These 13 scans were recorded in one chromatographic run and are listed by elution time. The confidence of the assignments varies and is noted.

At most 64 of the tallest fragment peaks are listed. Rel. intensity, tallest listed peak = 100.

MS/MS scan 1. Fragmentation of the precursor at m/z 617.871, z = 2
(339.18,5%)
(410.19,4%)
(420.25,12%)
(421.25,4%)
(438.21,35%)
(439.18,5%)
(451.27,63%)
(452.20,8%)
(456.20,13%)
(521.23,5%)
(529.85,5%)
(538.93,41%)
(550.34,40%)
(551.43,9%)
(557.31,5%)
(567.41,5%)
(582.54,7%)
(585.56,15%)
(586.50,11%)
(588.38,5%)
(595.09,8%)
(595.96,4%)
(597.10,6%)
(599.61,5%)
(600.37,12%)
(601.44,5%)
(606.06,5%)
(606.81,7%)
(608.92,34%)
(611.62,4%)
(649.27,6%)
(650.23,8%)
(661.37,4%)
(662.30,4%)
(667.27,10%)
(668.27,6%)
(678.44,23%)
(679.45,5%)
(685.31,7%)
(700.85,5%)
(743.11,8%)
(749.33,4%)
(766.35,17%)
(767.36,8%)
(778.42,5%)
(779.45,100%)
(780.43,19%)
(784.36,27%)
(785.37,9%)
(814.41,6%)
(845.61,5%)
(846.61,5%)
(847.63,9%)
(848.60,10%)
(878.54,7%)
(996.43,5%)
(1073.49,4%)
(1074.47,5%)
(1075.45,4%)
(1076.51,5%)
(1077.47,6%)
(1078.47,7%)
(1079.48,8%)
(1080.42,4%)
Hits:
- TGPTVTQVK(tmtpro)	near certain
Theoretical neutral mass: 1233.7253 Da | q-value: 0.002 | From protein: Treacle protein (TCOF1, Q13428) | Position in protein: 747-755
Peak annotations: b4-H2O at 339.18; b5-H2O at 438.21; b5-H2O M+1 at 439.18; y1 at 451.27; y1 M+1 at 452.20; b5 at 456.20; y7^2 at 538.93; y2 at 550.34; y2 M+1 at 551.43; b6 at 557.31; parent-H2O^2 at 608.92; y3-NH3 at 661.37; b7-H2O at 667.27; y3 at 678.44; y3 M+1 at 679.45; b7 at 685.31; b8-H2O at 766.35; y4 at 779.45; y4 M+1 at 780.43; b8 at 784.36; b8 M+1 at 785.37; y5 at 878.54

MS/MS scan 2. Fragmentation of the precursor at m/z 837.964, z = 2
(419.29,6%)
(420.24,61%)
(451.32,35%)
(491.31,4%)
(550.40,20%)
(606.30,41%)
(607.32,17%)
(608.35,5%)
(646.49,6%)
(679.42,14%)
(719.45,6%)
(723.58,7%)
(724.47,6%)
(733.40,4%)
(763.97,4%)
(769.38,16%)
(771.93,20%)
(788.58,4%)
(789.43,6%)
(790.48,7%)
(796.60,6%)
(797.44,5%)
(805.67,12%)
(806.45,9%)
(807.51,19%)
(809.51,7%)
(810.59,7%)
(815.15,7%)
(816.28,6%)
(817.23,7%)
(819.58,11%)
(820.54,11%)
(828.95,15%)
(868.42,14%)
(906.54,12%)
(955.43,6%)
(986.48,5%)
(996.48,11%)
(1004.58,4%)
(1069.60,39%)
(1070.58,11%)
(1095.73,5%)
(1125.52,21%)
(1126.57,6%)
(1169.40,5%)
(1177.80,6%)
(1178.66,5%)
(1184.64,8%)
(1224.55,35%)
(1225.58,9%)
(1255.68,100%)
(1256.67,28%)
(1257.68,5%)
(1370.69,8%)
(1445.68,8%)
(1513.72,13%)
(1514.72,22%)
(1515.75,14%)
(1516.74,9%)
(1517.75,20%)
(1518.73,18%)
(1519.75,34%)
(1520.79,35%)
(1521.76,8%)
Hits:
- (tmtpro)-N(deam)ADYVQEVK(tmtpro)	near certain
Theoretical neutral mass: 1673.9121 Da | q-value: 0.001 | From protein: Synaptic vesicle membrane protein VAT-1 homolog-like (VAT1L, Q9HCJ6) | Position in protein: 232-240
Peak annotations: b1 at 420.24; y1 at 451.32; b2 at 491.31; y2 at 550.40; b3 at 606.30; b3 M+1 at 607.32; y3 at 679.42; b4 at 769.38; y4-H2O at 789.43; y4-NH3 at 790.48; y4 at 807.51; parent-H2O^2 at 828.95; b5 at 868.42; y5 at 906.54; b6 at 996.48; y6 at 1069.60; y6 M+1 at 1070.58; b7 at 1125.52; b7 M+1 at 1126.57; y7 at 1184.64; b8 at 1224.55; b8 M+1 at 1225.58; y8 at 1255.68; y8 M+1 at 1256.67

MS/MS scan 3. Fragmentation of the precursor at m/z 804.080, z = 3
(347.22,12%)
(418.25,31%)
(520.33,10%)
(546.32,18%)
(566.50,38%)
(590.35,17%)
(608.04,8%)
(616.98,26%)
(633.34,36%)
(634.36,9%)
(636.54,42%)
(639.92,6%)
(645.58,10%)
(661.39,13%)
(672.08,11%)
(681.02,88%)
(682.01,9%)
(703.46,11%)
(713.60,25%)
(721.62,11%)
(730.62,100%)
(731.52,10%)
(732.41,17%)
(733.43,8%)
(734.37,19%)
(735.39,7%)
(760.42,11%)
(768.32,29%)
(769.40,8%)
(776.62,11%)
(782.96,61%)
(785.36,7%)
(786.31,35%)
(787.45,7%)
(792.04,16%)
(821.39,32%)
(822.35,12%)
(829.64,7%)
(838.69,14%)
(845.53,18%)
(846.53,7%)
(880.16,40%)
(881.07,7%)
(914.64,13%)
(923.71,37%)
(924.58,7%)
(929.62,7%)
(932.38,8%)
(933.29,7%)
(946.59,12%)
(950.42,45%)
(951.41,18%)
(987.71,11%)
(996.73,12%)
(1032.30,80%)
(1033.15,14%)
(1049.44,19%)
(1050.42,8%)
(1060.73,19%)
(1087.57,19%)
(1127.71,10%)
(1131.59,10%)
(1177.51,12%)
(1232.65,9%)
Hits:
- (tmtpro)-AEGVALTNATGAVESTSQAGDR at M+1	near certain
Theoretical neutral mass: 2408.2104 Da | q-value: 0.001 | From protein: Protein kinase C and casein kinase substrate in neurons protein 1 (PACSIN1, Q9BY11) | Position in protein: 323-344
Peak annotations: y3 at 347.22; y4 at 418.25; y5 at 546.32; b9^2 at 566.50; y6 at 633.34; y6 M+1 at 634.36; b11-H2O^2 at 636.54; y13^2 at 639.92; b11^2 at 645.58; b4 at 661.39; b12-H2O^2 at 672.08; b12^2 at 681.02; b13-H2O^2 at 721.62; b13^2 at 730.62; b5 or y15^2 at 732.41; y7 at 734.37; y7 M+1 at 735.39; y16^2 at 782.96; y8 at 821.39; y8 M+1 at 822.35; b15-H2O^2 at 829.64; b15^2 at 838.69; b6 at 845.53; b6 M+1 at 846.53; b16-H2O^2 at 880.16; b17-H2O^2 at 923.71; b17^2 or y9-H2O at 932.38; b7 at 946.59; y9 at 950.42; y9 M+1 at 951.41; b18-H2O^2 at 987.71; b18^2 at 996.73; b19^2 at 1032.30; y10 at 1049.44; y10 M+1 at 1050.42; b20^2 or b8 at 1060.73; b9 at 1131.59; y12 at 1177.51; b10 at 1232.65

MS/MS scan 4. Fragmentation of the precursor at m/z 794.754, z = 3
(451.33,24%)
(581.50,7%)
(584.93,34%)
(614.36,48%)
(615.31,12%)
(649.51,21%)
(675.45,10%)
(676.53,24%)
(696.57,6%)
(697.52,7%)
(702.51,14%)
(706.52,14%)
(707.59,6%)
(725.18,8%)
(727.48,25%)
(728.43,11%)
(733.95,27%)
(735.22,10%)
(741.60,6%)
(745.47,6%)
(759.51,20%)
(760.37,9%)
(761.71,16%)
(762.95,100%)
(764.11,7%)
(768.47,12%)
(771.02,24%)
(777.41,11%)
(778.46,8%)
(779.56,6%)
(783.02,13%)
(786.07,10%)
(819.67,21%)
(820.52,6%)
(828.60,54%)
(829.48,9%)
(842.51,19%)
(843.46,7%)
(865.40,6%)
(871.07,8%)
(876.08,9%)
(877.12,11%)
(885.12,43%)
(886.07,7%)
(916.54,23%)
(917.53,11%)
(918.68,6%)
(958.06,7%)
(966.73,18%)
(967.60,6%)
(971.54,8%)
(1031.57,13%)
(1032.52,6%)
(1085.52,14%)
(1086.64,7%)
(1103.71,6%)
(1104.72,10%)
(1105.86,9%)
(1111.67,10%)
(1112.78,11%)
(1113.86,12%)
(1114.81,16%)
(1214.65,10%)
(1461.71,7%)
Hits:
- (tmtpro)-IEQLQN(deam)HENEDIYK(tmtpro)	very likely
Theoretical neutral mass: 2381.2360 Da | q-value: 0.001 | From protein: Importin subunit alpha-3 (KPNA4, O00629) | Position in protein: 462-475
Peak annotations: y1 at 451.33; b7^2 at 584.93; y2 at 614.36; y2 M+1 at 615.31; b8^2 at 649.51; b3 at 675.45; y8^2 at 676.53; b9-H2O^2 at 697.52; b9^2 at 706.52; y3 at 727.48; y3 M+1 at 728.43; y9^2 at 733.95; b10^2 at 771.02; b11^2 at 828.60; y4 at 842.51; y4 M+1 at 843.46; b12-H2O^2 at 876.08; b12^2 at 885.12; b5 at 916.54; b5 M+1 at 917.53; b13^2 at 966.73; y5 at 971.54; b6 at 1031.57; b6 M+1 at 1032.52; y6 at 1085.52; y6 M+1 at 1086.64; y7 at 1214.65

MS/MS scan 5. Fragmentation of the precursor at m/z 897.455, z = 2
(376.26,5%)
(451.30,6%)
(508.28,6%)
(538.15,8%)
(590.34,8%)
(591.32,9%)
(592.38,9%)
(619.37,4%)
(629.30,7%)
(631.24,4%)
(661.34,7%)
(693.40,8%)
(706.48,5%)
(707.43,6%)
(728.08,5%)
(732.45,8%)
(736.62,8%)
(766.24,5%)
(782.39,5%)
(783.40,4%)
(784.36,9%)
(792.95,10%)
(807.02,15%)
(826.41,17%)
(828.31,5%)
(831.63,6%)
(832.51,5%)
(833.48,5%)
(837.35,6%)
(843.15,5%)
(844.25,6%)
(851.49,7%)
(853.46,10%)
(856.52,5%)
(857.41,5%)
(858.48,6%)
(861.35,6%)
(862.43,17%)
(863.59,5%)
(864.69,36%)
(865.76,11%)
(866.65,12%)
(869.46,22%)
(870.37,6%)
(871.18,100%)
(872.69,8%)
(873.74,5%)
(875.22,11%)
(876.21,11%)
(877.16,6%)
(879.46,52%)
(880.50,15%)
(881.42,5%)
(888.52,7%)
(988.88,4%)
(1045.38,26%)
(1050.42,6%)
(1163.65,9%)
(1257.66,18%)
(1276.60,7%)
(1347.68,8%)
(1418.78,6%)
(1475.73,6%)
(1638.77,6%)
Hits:
- (tmtpro)-SADESGQALLAAGHY	very likely
Theoretical neutral mass: 1792.8916 Da | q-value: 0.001 | From protein: Spectrin alpha chain, non-erythrocytic 1 (SPTAN1, Q13813) | Position in protein: 419-433
Peak annotations: y3 at 376.26; y6 at 631.24; b4 at 707.43; b14^2 at 807.02; b6 at 851.49; parent-H2O^2 at 888.52; b8 at 1050.42; b9 at 1163.65; b10 at 1276.60; b11 at 1347.68; b12 at 1418.78; b13 at 1475.73

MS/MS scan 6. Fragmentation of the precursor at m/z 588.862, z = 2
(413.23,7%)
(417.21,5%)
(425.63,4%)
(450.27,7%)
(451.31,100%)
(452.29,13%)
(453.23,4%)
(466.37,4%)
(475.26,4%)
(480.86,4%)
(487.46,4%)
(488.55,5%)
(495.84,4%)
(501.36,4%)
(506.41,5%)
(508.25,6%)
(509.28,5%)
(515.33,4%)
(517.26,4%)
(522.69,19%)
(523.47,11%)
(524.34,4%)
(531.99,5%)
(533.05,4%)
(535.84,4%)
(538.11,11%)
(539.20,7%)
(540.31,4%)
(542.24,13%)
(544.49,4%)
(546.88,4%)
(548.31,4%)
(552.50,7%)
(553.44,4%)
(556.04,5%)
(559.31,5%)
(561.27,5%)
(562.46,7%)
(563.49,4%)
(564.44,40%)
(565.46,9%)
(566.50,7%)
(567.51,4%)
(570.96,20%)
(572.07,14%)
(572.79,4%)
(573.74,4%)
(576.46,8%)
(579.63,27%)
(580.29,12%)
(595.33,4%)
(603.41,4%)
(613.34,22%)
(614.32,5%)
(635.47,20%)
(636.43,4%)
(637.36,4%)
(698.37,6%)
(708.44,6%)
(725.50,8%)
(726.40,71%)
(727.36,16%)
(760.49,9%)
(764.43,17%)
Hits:
- LADLEALK(tmtpro)	toss-up
- IADIEALK(tmtpro)	toss-up
Peak annotations, assuming the first: b4 at 413.23; y1 at 451.31; y1 M+1 at 452.29; b5 at 542.24; y2 at 564.44; y2 M+1 at 565.46; b6-H2O at 595.33; b6 at 613.34; b6 M+1 at 614.32; y3 at 635.47; y3 M+1 at 636.43; b7 at 726.40; b7 M+1 at 727.36; y4 at 764.43

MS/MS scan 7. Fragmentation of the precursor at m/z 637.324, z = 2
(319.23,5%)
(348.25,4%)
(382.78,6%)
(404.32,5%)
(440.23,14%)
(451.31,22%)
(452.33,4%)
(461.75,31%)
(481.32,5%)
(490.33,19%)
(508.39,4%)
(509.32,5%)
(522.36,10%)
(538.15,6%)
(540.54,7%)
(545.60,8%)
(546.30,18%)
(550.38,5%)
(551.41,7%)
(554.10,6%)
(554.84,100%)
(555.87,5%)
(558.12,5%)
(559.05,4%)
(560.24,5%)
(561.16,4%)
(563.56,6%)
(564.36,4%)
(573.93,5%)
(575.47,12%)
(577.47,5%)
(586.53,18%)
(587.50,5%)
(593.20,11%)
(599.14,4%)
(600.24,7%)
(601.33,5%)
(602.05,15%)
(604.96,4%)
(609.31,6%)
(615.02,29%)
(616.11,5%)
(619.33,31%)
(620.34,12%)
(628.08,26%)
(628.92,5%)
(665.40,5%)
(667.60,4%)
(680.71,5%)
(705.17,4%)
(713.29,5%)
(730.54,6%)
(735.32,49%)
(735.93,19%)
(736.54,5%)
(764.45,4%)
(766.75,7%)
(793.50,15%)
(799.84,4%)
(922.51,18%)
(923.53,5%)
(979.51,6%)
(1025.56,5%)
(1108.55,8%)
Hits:
- (tmtpro)-VFNQEGEF	very likely
Theoretical neutral mass: 1272.6311 Da | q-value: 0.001 | From protein: Tripartite motif-containing protein 2 (TRIM2, Q9C040) | Position in protein: 648-655
Peak annotations: b1 at 404.32; y4 at 481.32; b2 at 551.41; y5 at 609.31; b3 at 665.40; b4 at 793.50; b5 at 922.51; b5 M+1 at 923.53; b6 at 979.51; b7 at 1108.55

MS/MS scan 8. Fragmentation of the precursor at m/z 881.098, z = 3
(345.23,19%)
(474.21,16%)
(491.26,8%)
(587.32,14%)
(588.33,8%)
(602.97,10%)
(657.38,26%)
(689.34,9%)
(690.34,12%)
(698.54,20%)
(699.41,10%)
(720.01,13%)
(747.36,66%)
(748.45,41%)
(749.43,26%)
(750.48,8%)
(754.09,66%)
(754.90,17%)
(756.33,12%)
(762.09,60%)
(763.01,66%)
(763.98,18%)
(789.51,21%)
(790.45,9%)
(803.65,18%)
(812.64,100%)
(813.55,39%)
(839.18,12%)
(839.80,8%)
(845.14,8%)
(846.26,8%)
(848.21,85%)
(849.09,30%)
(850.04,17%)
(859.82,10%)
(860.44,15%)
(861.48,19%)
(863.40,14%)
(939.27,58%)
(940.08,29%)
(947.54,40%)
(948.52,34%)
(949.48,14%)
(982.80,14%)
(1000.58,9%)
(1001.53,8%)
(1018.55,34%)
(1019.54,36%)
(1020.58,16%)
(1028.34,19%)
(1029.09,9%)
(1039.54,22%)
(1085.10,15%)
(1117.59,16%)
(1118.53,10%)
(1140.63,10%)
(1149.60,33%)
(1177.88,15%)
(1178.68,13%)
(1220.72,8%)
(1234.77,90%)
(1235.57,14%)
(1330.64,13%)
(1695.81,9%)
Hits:
- (tmtpro)-SVGLQDC(cam)DDTEVASLC(cam)LEGIR	very likely
Theoretical neutral mass: 2640.2696 Da | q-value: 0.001 | From protein: Brefeldin A-inhibited guanine nucleotide-exchange protein 1 (ARFGEF1, Q9Y6D6) | Position in protein: 961-981
Peak annotations: y3 at 345.23; y4 at 474.21; b2 at 491.26; y5 at 587.32; b10-H2O^2 at 689.34; b10^2 at 698.54; y6 at 747.36; y6 M+1 at 748.45; b11-H2O^2 at 754.09; b11^2 at 763.01; b5 or y14^2 at 789.51; b12^2 at 812.64; b13-NH3^2 at 839.80; b13^2 at 848.21; y7 at 860.44; b15-H2O^2 at 939.27; y8 at 947.54; y9-H2O at 1000.58; y9 at 1018.55; b16^2 at 1028.34; y10 at 1117.59; y10 M+1 at 1118.53; b19^2 at 1177.88; y12-NH3 at 1330.64

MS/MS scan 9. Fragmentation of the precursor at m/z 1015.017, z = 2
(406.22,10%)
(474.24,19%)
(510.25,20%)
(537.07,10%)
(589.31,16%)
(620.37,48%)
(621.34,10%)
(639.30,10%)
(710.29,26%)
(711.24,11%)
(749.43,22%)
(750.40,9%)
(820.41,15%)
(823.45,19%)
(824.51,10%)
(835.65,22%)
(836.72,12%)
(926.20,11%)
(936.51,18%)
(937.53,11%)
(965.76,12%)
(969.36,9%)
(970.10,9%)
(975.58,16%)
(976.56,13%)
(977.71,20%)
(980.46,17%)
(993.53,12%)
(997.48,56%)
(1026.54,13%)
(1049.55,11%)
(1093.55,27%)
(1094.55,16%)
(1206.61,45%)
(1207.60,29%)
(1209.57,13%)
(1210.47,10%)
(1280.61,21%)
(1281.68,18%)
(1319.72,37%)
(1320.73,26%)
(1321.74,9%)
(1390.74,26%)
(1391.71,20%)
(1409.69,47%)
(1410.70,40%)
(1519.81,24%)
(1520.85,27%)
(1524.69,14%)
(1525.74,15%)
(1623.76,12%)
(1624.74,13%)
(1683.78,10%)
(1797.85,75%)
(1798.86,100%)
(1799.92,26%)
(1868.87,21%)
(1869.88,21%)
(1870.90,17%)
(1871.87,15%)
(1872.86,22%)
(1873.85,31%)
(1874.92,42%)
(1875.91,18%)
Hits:
- (tmtpro)-TVDEAC(cam)LLLAEYN(deam)GR	very likely
Theoretical neutral mass: 2028.0158 Da | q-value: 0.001 | From protein: Regulation of nuclear pre-mRNA domain-containing protein 1B (RPRD1B, Q9NQG5) | Position in protein: 229-243
Peak annotations: b1 at 406.22; y4 at 510.25; b3 at 620.37; b3 M+1 at 621.34; y5 at 639.30; y6 at 710.29; y6 M+1 at 711.24; b4 at 749.43; b4 M+1 at 750.40; b5 at 820.41; y7 at 823.45; y7 M+1 at 824.51; y8 at 936.51; y8 M+1 at 937.53; b6 at 980.46; y9 at 1049.55; b7 at 1093.55; b7 M+1 at 1094.55; b8 at 1206.61; b8 M+1 at 1207.60; y10 at 1209.57; y10 M+1 at 1210.47; y11 at 1280.61; y11 M+1 at 1281.68; b9 at 1319.72; b9 M+1 at 1320.73; b10 at 1390.74; y12 at 1409.69; y12 M+1 at 1410.70; b11 at 1519.81; b11 M+1 at 1520.85; y13 at 1524.69; y13 M+1 at 1525.74; y14 at 1623.76; y14 M+1 at 1624.74; b13 at 1797.85; b13 M+1 at 1798.86

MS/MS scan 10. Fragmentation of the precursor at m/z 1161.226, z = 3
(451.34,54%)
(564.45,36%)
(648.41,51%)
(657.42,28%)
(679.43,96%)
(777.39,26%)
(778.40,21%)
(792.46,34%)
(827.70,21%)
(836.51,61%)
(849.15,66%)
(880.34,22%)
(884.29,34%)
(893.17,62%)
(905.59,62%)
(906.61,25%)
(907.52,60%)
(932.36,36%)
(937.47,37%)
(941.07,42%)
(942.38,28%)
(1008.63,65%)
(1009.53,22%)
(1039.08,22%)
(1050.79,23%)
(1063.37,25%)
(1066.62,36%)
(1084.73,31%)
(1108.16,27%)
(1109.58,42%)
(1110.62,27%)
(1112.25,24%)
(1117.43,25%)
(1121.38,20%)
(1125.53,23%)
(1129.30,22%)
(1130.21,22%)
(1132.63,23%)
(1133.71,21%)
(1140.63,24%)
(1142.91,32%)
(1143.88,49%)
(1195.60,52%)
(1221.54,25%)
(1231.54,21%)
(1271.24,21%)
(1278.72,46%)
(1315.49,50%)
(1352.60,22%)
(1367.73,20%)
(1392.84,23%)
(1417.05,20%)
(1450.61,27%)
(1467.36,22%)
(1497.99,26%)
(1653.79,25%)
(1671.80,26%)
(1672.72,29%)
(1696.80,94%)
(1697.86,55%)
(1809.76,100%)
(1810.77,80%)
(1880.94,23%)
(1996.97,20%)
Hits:
- (tmtpro)-MVIC(cam)EEEGDDDVIADDGFGTTDIDLK(tmtpro) at M+1	near certain
Theoretical neutral mass: 3479.6457 Da | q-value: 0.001 | From protein: Protein capicua homolog (CIC, Q96RK0) | Position in protein: 1350-1375
Peak annotations: y1 at 451.34; y2 at 564.45; b3 at 648.41; y9^2 at 657.42; y3 at 679.43; y4 at 792.46; y13^2 at 836.51; y14^2 at 893.17; b13^2 at 905.59; y5 at 907.52; b5 at 937.47; b14^2 at 941.07; y15^2 at 942.38; y6 at 1008.63; y6 M+1 at 1009.53; b6 at 1066.62; b17^2 at 1084.73; y7 at 1109.58; y7 M+1 at 1110.62; y19^2 at 1143.88; b7 at 1195.60; b21-H2O^2 at 1278.72; b9 at 1367.73; b23-H2O^2 at 1392.84; y23^2 at 1417.05; b24-H2O^2 or b24-NH3^2 at 1450.61; y13-H2O at 1653.79; y13 at 1671.80; y13 M+1 at 1672.72; b12 at 1696.80; b12 M+1 at 1697.86; b13 at 1809.76; b13 M+1 at 1810.77; b14 at 1880.94

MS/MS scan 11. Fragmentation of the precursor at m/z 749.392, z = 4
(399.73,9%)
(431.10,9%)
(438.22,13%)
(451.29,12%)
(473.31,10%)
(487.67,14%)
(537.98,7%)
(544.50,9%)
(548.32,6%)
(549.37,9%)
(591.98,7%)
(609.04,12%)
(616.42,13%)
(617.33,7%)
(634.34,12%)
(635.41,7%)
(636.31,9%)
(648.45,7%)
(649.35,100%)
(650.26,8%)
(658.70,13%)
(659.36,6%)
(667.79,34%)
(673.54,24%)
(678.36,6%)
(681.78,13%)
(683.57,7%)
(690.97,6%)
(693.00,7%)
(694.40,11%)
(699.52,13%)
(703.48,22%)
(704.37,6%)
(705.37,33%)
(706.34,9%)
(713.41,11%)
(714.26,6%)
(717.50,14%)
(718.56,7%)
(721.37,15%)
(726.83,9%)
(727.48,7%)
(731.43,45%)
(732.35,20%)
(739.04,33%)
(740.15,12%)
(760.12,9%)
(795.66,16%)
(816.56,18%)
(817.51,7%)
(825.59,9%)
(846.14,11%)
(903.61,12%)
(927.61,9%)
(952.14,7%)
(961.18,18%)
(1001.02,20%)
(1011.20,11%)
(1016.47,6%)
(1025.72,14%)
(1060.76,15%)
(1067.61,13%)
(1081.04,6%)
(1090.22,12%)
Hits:
- (tmtpro)-VLVTVEEDDTIMEELVDN(deam)HGK(tmtpro)	very likely
Theoretical neutral mass: 2993.5400 Da | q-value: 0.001 | From protein: N-acetylneuraminate-9-phosphate synthase (NANS, Q9NR45) | Position in protein: 335-355
Peak annotations: y1 at 451.29; y7^2 at 544.50; y8^2 at 609.04; b3 at 616.42; b3 M+1 at 617.33; y9^2 at 673.54; b4-H2O at 699.52; b10^2 at 703.48; b4 at 717.50; b4 M+1 at 718.56; y10^2 at 739.04; b11^2 or y17^3 at 760.12; y11^2 at 795.66; b5 at 816.56; b5 M+1 at 817.51; b12^2 at 825.59; y12^2 at 846.14; y13^2 at 903.61; b6-H2O at 927.61; y14-H2O^2 at 952.14; y14^2 at 961.18; b15^2 at 1011.20; y15-H2O^2 at 1016.47; y15^2 at 1025.72; b16^2 at 1060.76; y16-H2O^2 at 1081.04; y16^2 at 1090.22

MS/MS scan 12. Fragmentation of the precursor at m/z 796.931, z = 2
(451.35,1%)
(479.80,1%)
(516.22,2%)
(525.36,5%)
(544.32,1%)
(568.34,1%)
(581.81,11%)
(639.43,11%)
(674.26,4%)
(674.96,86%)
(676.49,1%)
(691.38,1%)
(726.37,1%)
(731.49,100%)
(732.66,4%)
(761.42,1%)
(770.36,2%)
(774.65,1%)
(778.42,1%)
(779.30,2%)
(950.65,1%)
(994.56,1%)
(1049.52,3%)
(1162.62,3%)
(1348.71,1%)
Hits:
- (tmtpro)-QEEVC(cam)VIDALL	very likely
Theoretical neutral mass: 1591.8452 Da | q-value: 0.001 | From protein: Inverted formin-2 (INF2, Q27J81) | Position in protein: 967-977
Peak annotations: b7^2 at 581.81; b8^2 at 639.43; b3-NH3 at 674.26; b3 at 691.38; b6 at 1049.52; b7 at 1162.62; b9 at 1348.71

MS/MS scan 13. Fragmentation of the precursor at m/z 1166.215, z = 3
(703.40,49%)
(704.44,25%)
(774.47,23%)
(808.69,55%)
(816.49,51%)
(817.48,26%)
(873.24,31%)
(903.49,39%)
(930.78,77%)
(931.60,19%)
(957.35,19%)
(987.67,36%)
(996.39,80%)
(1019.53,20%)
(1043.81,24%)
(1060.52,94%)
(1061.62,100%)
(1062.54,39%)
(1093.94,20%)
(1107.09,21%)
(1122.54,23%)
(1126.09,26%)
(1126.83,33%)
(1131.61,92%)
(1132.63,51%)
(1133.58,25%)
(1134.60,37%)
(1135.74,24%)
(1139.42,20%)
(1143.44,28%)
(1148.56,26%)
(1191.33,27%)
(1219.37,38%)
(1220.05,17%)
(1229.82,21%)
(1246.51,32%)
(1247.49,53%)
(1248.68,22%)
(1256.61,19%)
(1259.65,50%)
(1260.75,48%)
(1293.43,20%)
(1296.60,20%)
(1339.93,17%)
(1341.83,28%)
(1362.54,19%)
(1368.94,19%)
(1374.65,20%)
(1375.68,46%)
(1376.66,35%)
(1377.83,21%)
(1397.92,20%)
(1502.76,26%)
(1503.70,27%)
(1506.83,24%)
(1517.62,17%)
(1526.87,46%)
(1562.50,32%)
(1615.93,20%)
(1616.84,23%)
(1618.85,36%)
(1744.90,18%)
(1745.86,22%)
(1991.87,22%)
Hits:
- (tmtpro)-IDQIEDLQDQLEDMMEDAN(deam)EIQEALSR	likely
- (tmtpro)-IDQIEDLQDQLEDMMEDANEIQ(deam)EALSR	long shot
Peak annotations, assuming the first: y6 at 703.40; y6 M+1 at 704.44; b4 at 774.47; y7 at 816.49; y7 M+1 at 817.48; b5 at 903.49; b13^2 at 930.78; b14^2 at 996.39; y9 at 1060.52; b15^2 at 1061.62; b16^2 at 1126.09; b7 or y10 at 1131.61; b18^2 at 1219.37; y11 at 1246.51; b8 at 1259.65; b8 M+1 at 1260.75; y23^2 at 1362.54; b9 at 1374.65; y12 at 1375.68; y12 M+1 at 1376.66; b21^2 at 1397.92; b10 at 1502.76; b10 M+1 at 1503.70; b11 at 1615.93; b11 M+1 at 1616.84; b12 at 1744.90; b12 M+1 at 1745.86

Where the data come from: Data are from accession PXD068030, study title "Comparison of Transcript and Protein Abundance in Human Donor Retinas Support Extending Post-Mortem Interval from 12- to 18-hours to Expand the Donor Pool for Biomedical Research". Organism: Homo sapiens. Sample conditions: material: retina (macular punch inferior to fovea); mixed in multiplex: post-mortem interval 12 h and 18 h, 7 donors; fraction: high pH fraction 20% acetonitrile. Enzyme: trypsin. Which instrument and fragmentation? Orbitrap Eclipse and CID. Low-resolution MS/MS; allow 0.5 m/z on fragment masses.